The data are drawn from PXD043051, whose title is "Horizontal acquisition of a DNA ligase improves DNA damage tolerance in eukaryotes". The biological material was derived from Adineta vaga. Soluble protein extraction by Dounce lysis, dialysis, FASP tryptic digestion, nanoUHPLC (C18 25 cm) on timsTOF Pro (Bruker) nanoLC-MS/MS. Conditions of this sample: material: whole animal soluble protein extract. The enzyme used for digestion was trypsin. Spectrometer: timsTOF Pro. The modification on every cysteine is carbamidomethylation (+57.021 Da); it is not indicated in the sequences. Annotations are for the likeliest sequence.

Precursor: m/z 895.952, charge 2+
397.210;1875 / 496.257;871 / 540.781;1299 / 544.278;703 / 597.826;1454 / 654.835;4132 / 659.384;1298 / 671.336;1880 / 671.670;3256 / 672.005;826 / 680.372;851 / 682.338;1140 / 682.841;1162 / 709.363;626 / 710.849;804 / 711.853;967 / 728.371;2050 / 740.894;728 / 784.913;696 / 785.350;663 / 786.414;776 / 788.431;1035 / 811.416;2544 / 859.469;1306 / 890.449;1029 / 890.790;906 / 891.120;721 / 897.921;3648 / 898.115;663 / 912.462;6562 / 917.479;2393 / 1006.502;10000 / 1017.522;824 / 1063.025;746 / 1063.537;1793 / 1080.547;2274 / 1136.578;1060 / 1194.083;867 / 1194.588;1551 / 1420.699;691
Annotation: y(7) = 659.384 | y(8) +E = 788.431 | y(9) +A = 859.469 | y(13)²⁺ = 682.338 | y(14) +G = 1420.699 | y(14)²⁺ = 710.849 | b(8) = 785.350 | y(13)²⁺ iso1 = 682.841
Candidate sequences:
- GAIEGPMEFAEGVATGVR | strong
Mods: none
Molecular formula: C77H123N21O26S
Calculated monoisotopic mass: 1789.8669 Da
Matched intensity: 12%
Precursor neutral mass: 1789.889 Da